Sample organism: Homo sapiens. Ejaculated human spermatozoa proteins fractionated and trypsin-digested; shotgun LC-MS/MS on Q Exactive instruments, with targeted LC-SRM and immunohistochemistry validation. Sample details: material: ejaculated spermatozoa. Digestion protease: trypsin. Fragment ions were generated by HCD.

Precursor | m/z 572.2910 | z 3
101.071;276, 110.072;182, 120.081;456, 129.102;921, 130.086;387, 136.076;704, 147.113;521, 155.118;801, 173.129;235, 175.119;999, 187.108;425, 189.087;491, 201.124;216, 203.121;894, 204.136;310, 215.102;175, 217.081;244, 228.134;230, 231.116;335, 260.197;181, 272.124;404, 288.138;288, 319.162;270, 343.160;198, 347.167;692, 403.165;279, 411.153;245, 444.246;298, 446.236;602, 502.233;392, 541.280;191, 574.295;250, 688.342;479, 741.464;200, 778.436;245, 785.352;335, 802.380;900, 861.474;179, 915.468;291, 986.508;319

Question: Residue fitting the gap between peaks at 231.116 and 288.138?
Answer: Measured gap 57.022 versus residue mass 57.021: a match to glycine (G).

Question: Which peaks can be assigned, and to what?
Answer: 175.12 = y(1) +R, 347.17 = y(3) +GD, 446.24 = y(4) +V, 574.30 = y(5) +Q, 688.34 = y(6) +N, 802.38 = y(7) +N, 915.47 = y(8) +L, 986.51 = y(9) +A, 231.12 = b(2) +VM, 288.14 = b(3) +G, 502.23 = b(5) +VD, 785.35 = y(7)-NH3, 203.12 = a(2), 187.11 = int(VD-CO), 215.10 = int(VD), 228.13 = int(VQ), 272.12 = int(GVD), 343.16 = int(DVQ), 403.17 = int(MGVD), 101.07 = Imm-Q

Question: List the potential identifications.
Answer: VMGVDVQALNNQVGDR (near certain, 99%)